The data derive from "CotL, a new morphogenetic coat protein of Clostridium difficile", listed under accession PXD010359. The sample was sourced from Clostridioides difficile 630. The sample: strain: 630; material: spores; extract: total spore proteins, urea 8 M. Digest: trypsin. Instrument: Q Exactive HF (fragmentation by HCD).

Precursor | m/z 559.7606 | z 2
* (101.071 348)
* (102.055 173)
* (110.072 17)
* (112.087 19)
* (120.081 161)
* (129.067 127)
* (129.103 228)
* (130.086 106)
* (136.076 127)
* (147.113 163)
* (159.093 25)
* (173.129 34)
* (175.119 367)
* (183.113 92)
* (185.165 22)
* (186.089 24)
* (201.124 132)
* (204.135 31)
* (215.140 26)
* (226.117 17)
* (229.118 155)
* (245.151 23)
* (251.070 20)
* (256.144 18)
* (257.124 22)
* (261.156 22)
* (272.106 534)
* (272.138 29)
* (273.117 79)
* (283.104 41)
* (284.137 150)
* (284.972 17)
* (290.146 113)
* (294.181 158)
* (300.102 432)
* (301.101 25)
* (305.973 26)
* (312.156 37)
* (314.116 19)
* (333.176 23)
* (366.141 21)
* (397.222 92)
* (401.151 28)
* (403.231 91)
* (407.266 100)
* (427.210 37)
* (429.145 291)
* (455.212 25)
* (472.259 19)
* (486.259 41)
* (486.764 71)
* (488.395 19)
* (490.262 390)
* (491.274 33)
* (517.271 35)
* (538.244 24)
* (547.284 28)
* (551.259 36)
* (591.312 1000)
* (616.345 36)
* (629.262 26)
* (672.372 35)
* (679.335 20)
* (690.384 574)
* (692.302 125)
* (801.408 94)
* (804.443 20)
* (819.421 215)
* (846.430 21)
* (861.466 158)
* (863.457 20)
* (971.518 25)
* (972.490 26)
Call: C(pyrocam)GVEVTSIDR - likely, 70% / something unlisted - unlikely, 30%
Ion assignments: 102.055 -> E immonium, 112.087 -> R-NH3 immonium, 173.129 -> int VT-CO, 175.119 -> y1, 183.113 -> int VT-H2O, 201.124 -> int VT, 229.118 -> int VE, 272.106 -> a3, 272.138 -> y2-H2O, 273.117 -> y2-NH3, 290.146 -> y2, 300.102 -> b3, 401.151 -> a4, 403.231 -> y3, 429.145 -> b4, 490.262 -> y4, 591.312 -> y5, 629.262 -> b6, 672.372 -> y6-H2O, 690.384 -> y6, 801.408 -> y7-H2O, 819.421 -> y7